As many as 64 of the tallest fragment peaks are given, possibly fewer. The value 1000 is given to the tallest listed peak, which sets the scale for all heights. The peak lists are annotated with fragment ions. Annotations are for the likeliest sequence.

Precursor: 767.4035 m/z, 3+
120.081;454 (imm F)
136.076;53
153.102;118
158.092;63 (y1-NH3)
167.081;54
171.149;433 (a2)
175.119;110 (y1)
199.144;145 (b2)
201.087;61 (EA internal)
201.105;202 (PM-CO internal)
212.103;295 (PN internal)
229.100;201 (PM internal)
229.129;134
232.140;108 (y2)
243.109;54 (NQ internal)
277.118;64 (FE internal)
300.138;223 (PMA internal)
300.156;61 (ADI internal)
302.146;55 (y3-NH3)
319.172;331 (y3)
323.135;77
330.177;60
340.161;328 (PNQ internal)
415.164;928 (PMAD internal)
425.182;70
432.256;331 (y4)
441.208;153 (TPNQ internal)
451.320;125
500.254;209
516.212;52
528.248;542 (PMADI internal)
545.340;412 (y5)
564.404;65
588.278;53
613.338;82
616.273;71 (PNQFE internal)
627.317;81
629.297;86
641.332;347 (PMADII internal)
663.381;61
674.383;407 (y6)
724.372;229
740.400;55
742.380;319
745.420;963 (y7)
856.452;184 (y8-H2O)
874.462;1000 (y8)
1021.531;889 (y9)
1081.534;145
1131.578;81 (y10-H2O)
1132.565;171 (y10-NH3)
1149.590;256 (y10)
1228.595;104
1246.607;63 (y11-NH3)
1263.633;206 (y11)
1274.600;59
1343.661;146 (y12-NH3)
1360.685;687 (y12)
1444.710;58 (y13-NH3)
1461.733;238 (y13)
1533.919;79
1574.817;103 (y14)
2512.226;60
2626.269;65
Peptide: VVPMADIITPNQFEAELLSGR, probability 0.99
Modifications: none
Mass error: +0.2 ppm
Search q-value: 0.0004
Precursor neutral mass: 2299.189 Da
Order taken from the database: P3-I7

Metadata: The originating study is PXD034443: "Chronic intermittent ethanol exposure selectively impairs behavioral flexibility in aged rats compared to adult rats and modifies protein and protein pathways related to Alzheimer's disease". The sample comes from Rattus norvegicus. The sample: material: hippocampus; time: young adult (8 weeks old at start); tmt mix: ethanol gavage and water gavage rats; fraction: 21. Protease used: trypsin. The mass spectrometer was Q Exactive HF.